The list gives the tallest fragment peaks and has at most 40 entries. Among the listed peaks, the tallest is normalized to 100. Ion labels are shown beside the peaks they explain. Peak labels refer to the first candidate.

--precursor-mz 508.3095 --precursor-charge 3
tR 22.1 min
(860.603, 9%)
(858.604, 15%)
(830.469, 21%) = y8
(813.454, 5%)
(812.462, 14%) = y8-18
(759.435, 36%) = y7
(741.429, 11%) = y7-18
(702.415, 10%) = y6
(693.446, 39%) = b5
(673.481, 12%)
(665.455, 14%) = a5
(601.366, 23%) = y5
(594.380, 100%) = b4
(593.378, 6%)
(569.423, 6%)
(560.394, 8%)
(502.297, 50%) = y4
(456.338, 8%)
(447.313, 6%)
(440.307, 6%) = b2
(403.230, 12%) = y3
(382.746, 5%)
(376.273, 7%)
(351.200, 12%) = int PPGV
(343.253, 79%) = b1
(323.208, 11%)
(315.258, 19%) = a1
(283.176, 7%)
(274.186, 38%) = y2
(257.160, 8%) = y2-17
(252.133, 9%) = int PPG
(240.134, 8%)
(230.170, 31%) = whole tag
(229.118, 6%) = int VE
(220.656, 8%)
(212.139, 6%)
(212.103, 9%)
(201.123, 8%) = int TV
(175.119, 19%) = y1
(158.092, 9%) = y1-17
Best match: (tmt)-LPPGVAGTVVEVR (0.99)
PTMs: a TMT 6/10/11-plex tag on the N-terminus
Molecular formula: C66[13C]4H120N17[15N]O19
Monoisotopic mass: 1521.9082 Da
Precursor mass error: -1.0 ppm
Cleavages seen: 11 of 12
Protein's organism: Qipengyuania flava
Neutral mass: 1521.907 Da
Residues the ladder does not order: P3-G4

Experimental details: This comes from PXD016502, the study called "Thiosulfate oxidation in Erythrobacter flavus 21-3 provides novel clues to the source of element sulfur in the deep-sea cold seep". The sample under study is from Qipengyuania flava. Conditions of this sample: strain: 21-3; genome: CP032228; material: cells; genotype: wild type; medium: 2216E marine broth in artificial seawater. Proteins were subjected to digestion with trypsin. Acquisition details: instrument Q Exactive Plus, fragmentation HCD.